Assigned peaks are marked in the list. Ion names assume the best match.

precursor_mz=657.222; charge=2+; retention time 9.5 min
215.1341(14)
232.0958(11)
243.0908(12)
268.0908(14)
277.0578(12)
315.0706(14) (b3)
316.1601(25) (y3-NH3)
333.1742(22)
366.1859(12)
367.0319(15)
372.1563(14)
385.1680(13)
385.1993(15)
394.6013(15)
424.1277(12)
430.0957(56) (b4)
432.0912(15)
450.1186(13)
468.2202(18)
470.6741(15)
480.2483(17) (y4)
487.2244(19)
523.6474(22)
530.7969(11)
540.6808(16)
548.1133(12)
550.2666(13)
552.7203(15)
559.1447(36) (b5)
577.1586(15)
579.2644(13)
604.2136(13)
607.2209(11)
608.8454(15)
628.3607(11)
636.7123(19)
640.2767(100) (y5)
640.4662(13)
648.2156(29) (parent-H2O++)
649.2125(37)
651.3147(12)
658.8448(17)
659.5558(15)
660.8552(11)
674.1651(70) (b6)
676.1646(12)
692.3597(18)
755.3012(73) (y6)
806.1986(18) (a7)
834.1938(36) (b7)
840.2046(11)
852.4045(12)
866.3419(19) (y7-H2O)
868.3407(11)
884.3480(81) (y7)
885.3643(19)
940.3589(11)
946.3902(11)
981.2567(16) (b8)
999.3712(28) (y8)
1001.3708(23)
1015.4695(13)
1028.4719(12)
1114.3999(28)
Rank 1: C[Carbamidomethyl]GD[Dehydrated]DEDC[Carbamidomethyl]FTGR [80%]

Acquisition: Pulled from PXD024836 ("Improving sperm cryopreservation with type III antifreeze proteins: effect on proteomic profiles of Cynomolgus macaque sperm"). Sample details: organism: Macaca fascicularis; material: sperm. Proteins were proteolysed with trypsin. Instrument used: timsTOF Pro.